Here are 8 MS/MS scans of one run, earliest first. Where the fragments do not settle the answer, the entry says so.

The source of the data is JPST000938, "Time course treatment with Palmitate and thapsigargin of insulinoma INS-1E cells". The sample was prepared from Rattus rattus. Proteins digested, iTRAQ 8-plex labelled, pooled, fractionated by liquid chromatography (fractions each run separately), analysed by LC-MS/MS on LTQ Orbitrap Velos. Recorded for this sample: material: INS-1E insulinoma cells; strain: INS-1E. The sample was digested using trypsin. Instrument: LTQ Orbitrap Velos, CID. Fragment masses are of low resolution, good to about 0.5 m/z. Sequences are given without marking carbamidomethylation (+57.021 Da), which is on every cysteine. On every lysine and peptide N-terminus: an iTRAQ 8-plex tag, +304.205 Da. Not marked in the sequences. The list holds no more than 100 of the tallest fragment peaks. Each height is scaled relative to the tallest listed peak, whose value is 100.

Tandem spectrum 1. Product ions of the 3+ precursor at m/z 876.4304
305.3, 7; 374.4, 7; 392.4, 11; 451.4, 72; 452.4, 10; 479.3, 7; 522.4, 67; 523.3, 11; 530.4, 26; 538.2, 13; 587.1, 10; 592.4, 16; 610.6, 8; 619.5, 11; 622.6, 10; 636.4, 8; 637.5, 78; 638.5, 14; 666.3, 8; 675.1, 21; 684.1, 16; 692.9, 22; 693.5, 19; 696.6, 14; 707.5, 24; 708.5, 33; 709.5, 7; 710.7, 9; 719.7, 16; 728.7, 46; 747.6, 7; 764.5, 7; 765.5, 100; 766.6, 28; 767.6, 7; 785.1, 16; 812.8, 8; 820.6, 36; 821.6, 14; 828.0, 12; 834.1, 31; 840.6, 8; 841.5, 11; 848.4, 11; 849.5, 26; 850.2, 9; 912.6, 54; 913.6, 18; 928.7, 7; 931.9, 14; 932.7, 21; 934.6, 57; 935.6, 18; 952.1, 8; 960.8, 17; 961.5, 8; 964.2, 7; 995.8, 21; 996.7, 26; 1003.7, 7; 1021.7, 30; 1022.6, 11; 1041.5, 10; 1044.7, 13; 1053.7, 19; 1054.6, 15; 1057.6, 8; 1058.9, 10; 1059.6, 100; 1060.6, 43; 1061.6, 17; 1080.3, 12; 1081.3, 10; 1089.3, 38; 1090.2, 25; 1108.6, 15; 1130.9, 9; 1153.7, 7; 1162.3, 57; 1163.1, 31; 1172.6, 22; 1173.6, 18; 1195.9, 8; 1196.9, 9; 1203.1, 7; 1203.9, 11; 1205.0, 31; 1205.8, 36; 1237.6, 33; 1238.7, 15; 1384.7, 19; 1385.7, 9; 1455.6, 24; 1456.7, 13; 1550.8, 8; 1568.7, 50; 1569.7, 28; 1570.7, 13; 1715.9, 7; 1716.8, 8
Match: SSLDLNSSEM(ox)AIMM(diox)GADAK
Probability correct: 0.85
Fragment ions:
765.5: y5
1059.6: y7
637.5: y3
451.4: y1
522.4: y2
934.6: b6
1568.7: b12
728.7: b11^2+
1060.6: y7 M+1
1089.3: b18^2+
820.6: b5
1237.6: b9
708.5: y4
1021.7: b7
766.6: y5 M+1
1569.7: b12 M+1
530.4: y7^2+
1455.6: b11
707.5: b4
1172.6: y8
692.9: b10^2+
1384.7: b10
1053.7: b17^2+
935.6: b6 M+1
1173.6: y8 M+1
960.8: b15^2+ or y15^2+
592.4: b3
684.1: b10-H2O^2+
785.1: b12^2+
1238.7: b9 M+1
1108.6: b8
931.9: b14^2+
821.6: b5 M+1
638.5: y3 M+1
1044.7: b17-H2O^2+
1456.7: b11 M+1
1080.3: b18-H2O^2+
392.4: b1
523.3: y2 M+1
841.5: b13-H2O^2+
1022.6: b7 M+1
619.5: b9^2+ or y3-H2O
452.4: y1 M+1
587.1: y8^2+
622.6: y9^2+
1385.7: b10 M+1
610.6: b9-H2O^2+
479.3: b2
747.6: y5-H2O
709.5: y4 M+1
1003.7: b7-H2O
928.7: y6

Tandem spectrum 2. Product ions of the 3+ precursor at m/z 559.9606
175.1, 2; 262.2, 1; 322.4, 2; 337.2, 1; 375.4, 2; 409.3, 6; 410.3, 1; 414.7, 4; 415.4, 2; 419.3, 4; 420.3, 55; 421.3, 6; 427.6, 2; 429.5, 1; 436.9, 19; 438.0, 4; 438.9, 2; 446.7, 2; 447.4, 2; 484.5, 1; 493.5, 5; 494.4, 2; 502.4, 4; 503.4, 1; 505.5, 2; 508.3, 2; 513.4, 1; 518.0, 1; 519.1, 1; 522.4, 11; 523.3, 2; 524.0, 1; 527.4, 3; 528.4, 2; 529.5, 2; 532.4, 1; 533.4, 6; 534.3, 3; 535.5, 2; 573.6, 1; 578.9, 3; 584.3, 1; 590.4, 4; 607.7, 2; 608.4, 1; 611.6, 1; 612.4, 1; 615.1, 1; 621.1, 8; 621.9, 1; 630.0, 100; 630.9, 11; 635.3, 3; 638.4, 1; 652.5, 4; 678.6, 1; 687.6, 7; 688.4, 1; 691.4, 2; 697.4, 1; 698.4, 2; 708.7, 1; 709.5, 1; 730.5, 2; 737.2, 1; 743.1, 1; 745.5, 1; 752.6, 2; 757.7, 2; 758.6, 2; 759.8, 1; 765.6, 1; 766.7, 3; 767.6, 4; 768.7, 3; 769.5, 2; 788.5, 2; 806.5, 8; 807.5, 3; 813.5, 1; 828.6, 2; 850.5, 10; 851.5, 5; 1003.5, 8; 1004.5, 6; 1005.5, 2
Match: DLGTDSQIFISR and a sodium ion in place of a proton (+21.982 Da), position not fixed by the fragments
Probability correct: 0.90
Fragment ions:
630.0: y11^2+
420.3: b1
522.4: y4
850.5: y7
421.3: b1 M+1
533.4: b2
851.5: y7 M+1
652.5: b9^2+
590.4: b3
635.3: y5
534.3: b2 M+1
578.9: b8^2+
523.3: y4 M+1
752.6: b11^2+

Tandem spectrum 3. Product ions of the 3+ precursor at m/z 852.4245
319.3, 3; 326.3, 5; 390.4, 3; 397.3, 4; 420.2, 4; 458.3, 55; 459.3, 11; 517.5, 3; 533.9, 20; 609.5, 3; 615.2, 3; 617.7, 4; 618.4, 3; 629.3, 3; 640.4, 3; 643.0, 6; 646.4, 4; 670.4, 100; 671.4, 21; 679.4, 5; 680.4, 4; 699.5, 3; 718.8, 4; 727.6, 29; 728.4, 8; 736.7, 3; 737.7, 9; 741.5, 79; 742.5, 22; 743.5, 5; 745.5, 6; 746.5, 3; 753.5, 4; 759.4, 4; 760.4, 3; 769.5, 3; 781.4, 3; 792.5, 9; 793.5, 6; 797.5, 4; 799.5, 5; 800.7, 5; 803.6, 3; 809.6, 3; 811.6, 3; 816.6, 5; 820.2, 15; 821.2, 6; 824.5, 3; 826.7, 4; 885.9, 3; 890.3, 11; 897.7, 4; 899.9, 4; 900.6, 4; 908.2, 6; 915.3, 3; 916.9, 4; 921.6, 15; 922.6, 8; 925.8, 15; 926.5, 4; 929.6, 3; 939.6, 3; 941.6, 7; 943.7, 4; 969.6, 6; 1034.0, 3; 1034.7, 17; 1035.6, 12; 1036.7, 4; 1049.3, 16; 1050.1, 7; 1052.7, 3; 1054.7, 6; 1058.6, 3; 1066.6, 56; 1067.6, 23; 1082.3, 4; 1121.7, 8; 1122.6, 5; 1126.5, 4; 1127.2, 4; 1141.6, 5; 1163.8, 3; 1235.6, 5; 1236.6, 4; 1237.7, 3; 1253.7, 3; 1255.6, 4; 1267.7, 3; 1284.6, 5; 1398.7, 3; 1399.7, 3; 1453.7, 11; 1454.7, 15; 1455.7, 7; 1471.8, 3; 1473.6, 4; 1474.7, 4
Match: M(ox)AGGRGAAGRGPAEPQESYSQR picked at isotope +2
Probability correct: 0.50
Fragment ions:
820.2: b15-H2O^2+
921.6: b7
922.6: b7 M+1
646.4: y11^2+
769.5: y6
640.4: y5
390.4: y3
781.4: y14^2+

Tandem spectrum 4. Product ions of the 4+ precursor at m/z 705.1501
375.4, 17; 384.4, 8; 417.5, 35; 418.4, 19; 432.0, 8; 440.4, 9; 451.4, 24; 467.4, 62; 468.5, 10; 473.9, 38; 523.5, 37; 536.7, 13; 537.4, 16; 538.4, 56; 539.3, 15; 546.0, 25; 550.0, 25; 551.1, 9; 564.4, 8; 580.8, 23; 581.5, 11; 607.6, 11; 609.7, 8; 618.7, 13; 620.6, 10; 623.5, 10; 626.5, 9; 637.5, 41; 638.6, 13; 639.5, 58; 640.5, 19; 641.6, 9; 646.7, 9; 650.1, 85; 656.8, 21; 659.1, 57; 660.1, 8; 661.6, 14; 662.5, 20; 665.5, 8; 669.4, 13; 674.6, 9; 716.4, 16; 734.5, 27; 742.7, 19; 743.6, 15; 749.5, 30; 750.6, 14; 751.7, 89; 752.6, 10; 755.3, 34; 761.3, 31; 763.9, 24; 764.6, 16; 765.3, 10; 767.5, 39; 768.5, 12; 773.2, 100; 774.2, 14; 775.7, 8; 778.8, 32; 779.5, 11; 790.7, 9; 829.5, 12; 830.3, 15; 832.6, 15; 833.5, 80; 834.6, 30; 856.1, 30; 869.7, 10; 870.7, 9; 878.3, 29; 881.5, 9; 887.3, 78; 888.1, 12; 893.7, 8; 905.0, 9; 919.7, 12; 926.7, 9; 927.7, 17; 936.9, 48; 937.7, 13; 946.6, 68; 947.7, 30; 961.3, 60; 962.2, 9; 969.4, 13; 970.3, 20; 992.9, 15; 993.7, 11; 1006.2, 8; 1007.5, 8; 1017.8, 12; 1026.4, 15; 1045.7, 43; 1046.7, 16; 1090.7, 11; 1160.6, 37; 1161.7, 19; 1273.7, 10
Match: unidentified

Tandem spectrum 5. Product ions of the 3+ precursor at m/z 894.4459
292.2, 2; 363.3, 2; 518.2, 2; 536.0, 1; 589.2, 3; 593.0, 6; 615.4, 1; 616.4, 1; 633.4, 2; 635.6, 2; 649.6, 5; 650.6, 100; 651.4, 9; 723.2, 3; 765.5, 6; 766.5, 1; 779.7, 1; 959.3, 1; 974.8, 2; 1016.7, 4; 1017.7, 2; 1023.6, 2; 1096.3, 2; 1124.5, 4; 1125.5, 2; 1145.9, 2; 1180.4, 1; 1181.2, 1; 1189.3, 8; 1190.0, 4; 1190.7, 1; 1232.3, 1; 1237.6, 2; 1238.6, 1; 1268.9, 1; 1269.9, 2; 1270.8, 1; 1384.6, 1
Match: SVNESLNNLFITEEDYQALR and a sodium ion in place of a proton (+21.982 Da), position not fixed by the fragments
Probability correct: 0.40
Fragment ions:
650.6: y5
651.4: y5 M+1
593.0: b8^2+
765.5: y6
649.6: b9^2+
1124.5: y9
1016.7: b15^2+
723.2: b10^2+
1125.5: y9 M+1
766.5: y6 M+1

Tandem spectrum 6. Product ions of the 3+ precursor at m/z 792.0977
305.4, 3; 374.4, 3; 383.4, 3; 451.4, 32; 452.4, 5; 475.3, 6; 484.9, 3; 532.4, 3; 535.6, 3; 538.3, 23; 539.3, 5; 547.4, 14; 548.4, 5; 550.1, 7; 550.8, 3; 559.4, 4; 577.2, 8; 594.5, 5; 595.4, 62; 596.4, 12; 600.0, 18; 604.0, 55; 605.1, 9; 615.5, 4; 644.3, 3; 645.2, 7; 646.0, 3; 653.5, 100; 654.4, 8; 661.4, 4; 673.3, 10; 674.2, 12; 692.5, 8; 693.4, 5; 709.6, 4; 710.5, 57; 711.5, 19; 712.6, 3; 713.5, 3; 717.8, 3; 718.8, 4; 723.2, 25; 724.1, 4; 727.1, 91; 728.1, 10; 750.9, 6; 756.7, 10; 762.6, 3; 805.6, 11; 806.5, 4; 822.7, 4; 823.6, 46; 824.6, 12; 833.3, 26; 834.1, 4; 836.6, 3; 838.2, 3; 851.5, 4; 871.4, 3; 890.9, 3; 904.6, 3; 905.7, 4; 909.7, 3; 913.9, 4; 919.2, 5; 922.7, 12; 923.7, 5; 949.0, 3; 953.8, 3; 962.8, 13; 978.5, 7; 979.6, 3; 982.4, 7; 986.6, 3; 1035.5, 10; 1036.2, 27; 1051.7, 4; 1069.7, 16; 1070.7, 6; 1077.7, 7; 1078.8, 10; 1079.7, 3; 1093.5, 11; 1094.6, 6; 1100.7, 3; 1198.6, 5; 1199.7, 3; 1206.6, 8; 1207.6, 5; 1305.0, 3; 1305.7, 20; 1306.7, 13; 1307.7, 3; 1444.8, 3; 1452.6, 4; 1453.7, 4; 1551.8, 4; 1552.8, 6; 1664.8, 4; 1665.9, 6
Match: CTEGP(ox)IDLVFVIDGSK
Probability correct: 0.65
Fragment ions:
653.5: b9^2+
727.1: b10^2+
595.4: y3
710.5: y4
604.0: b8^2+
823.6: y5
451.4: y1
833.3: b12^2+
538.3: y2 or a2
1305.7: b9
711.5: y4 M+1
1069.7: y7
547.4: b7^2+
1306.7: b9 M+1
962.8: b15^2+
824.6: y5 M+1
596.4: y3 M+1
922.7: y6
1093.5: b7
805.6: y5-H2O
692.5: y4-H2O
1206.6: b8
978.5: b6
1070.7: y7 M+1
1094.6: b7 M+1
1207.6: b8 M+1
923.7: y6 M+1
919.2: b14^2+
452.4: y1 M+1
1051.7: y7-H2O
1551.8: b11
904.6: y6-H2O
979.6: b6 M+1

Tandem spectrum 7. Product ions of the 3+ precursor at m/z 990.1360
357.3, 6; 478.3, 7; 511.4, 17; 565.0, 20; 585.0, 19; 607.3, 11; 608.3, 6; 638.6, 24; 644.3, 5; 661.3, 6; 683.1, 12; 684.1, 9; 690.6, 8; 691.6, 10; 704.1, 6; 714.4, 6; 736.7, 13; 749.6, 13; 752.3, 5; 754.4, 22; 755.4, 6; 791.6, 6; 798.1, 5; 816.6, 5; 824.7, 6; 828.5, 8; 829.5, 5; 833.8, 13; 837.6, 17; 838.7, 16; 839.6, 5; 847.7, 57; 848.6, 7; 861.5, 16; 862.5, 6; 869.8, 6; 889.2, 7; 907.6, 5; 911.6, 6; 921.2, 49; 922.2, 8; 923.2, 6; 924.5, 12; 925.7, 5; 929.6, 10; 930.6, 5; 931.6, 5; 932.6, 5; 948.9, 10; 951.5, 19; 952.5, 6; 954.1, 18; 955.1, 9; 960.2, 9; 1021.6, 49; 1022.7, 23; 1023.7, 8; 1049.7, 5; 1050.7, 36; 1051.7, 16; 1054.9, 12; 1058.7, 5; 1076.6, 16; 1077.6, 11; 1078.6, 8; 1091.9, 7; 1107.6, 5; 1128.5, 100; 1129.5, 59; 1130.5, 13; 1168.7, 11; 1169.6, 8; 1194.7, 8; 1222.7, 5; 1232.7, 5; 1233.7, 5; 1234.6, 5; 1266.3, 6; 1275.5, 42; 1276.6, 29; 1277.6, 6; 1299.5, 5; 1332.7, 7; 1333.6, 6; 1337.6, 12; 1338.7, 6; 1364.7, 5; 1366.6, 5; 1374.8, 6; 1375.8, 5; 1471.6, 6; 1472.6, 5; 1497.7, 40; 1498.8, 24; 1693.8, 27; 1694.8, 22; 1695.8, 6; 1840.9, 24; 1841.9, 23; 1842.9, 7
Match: no confident match

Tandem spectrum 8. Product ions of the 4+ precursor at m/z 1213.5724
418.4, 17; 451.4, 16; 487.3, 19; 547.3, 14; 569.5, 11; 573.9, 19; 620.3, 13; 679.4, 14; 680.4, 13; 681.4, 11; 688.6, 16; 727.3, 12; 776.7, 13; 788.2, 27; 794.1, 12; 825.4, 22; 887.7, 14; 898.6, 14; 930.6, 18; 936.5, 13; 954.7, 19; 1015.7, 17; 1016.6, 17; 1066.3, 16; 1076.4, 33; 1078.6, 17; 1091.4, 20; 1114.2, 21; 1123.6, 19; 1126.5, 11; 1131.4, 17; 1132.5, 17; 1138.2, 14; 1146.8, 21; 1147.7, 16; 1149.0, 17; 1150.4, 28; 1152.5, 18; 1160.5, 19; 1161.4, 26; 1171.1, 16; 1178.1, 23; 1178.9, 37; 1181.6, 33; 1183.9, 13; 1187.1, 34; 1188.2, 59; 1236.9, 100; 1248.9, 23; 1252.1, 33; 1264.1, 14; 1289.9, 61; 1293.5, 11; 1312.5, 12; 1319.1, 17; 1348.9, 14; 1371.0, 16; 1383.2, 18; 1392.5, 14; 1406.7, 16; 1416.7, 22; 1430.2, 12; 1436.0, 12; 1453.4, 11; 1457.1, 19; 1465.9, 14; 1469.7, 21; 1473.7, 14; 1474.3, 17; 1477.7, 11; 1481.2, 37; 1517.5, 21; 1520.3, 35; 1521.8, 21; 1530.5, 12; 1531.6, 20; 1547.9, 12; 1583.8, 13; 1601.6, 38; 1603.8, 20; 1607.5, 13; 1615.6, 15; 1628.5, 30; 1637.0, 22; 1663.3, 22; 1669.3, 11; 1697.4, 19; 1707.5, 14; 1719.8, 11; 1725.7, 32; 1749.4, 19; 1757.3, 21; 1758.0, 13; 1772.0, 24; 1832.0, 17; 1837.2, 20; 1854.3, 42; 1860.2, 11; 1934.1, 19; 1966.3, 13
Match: EICSGNSSQCAPNVHKMDGYSCDGTQGICFGGRCK picked at isotope +1
Probability correct: 0.80
Fragment ions:
1236.9: y19^2+
1628.5: y23^2+
1114.2: y17^2+
1469.7: y10-NH3
1521.8: y21^2+
1603.8: b23^2+
1832.0: b28^2+
451.4: y1
547.3: b2
679.4: a3
1312.5: b18^2+
1453.4: y20^2+